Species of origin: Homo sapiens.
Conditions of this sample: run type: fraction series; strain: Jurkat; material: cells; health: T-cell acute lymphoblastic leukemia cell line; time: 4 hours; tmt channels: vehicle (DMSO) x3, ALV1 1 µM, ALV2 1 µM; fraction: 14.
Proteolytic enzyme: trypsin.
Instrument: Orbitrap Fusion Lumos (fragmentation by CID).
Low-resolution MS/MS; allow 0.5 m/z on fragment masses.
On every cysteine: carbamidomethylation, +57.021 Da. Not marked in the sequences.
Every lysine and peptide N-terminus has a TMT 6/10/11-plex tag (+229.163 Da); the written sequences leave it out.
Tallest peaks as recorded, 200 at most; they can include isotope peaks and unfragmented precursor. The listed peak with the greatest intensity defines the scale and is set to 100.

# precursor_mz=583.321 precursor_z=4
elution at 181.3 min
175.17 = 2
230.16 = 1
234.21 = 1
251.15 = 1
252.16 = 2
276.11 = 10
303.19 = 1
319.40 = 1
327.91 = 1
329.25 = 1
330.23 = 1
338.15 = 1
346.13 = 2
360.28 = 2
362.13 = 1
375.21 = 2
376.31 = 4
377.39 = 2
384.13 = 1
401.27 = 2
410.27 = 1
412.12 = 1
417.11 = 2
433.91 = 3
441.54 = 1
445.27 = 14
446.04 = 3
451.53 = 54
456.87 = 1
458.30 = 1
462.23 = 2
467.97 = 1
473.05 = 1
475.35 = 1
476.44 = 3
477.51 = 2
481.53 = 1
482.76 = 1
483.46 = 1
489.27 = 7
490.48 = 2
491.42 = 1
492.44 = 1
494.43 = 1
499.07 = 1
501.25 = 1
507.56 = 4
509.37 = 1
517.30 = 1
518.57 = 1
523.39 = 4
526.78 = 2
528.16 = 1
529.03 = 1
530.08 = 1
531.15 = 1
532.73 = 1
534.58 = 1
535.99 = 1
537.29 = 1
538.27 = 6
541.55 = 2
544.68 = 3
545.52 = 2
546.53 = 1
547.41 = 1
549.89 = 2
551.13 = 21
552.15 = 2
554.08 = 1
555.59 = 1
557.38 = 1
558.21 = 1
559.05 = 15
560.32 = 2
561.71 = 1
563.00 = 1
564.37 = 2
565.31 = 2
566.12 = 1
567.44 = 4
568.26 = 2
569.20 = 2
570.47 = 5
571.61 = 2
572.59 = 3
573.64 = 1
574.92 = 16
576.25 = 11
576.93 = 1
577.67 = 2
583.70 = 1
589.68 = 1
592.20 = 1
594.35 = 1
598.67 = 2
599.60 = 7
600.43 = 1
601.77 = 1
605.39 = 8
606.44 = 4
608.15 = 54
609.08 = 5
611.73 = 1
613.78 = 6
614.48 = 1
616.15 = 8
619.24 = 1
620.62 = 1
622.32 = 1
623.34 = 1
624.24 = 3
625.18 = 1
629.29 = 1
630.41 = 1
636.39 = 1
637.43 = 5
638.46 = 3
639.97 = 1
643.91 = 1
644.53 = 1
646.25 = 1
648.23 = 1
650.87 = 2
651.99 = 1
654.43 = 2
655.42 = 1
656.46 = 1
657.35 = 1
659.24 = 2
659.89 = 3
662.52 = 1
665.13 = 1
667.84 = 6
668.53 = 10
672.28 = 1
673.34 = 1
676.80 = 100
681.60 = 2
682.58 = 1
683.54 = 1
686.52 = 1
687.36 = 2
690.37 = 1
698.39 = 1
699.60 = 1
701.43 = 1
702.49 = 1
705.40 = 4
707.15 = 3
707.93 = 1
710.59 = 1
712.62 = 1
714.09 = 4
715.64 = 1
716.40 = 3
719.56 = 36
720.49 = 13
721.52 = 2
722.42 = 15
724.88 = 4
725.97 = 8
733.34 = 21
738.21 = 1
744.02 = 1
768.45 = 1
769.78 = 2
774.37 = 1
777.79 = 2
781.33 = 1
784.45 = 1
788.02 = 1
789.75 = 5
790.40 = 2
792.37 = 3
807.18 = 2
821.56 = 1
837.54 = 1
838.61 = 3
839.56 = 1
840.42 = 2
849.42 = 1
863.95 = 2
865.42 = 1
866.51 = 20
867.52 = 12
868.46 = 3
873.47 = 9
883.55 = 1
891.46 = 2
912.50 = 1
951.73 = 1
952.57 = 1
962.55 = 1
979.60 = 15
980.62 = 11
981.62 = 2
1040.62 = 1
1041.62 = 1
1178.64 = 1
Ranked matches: {"VFENFLHNSIFVPRPER": "99%"}
Bonds covered: 8 of 16
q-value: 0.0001
Protein match: Insulin-like growth factor 1 receptor (IGF1R, P08069)
Position in protein: 721-737
Precursor neutral mass: 2329.255 Da
Order not shown by the fragments: V1-F2, N4-F5, I10-V12, P13-R17
Peak identities:
676.80 y_11++ or b_15+++
451.53 y_11+++
608.15 y_10++
719.56 b_4 or b_16+++
551.13 y_9++
733.34 y_12++
866.51 b_5
979.60 b_6
559.05 b_7++
867.52 b_5 isotope
980.62 b_6 isotope
576.25 y_14+++
605.39 b_3
637.43 y_5-NH3
507.56 y_8++
606.44 b_3 isotope
476.44 b_2
638.46 y_5-NH3 isotope
654.43 y_5
655.42 y_5 isotope